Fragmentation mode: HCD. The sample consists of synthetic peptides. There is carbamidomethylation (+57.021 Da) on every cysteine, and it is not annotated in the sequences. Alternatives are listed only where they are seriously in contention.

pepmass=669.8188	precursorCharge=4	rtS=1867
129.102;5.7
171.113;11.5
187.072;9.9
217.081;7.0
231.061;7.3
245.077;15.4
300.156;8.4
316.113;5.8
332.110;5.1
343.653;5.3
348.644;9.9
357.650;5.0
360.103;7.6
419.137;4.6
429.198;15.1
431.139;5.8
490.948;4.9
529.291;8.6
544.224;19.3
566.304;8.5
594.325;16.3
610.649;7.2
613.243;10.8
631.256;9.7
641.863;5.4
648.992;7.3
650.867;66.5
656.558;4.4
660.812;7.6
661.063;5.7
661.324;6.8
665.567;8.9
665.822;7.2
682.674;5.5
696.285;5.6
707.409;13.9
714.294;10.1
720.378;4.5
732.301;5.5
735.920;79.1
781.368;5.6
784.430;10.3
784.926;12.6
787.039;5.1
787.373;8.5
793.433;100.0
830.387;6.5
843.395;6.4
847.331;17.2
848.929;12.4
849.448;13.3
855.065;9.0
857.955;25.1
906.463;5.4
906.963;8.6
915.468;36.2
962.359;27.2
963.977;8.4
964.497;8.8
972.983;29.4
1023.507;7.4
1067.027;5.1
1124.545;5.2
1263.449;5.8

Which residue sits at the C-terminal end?
It is lysine (K).

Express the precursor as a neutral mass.
The value is 2675.246 Da, the product of (m/z − 1.00728) and 4.

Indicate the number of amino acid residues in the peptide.
The peptide is 23 residues long.

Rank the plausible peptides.
IGEEDSTDDEDGLLEEHKEFLKK, 0.99

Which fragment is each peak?
mz,ion
594.325,y9++
650.867,y10++
707.409,y11++
735.920,y12++
490.948,y12+++
793.433,y13++
529.291,y13+++
857.955,y14++
915.468,y15++
610.649,y15+++
972.983,y16++
648.992,y16+++
1023.507,y17++
682.674,y17+++
1067.027,y18++
1124.545,y19++
855.065,y22+++
171.113,b2
300.156,b3
429.198,b4
544.224,b5
631.256,b6
732.301,b7
847.331,b8
962.359,b9
1263.449,b12
129.102,y1-H2O
641.863,y10-H2O++
784.430,y13-H2O++
784.926,y13-NH3++
849.448,y14-NH3++
906.463,y15-H2O++
906.963,y15-NH3++
963.977,y16-H2O++
613.243,b6-H2O
714.294,b7-H2O
665.567,prec-NH3++++
187.072,GE internal
217.081,TD internal
231.061,DD internal
245.077,ED internal
316.113,GEE internal
332.110,EDS internal
360.103,DDE internal
431.139,GEED internal
665.822,prec-NH3++++ isotope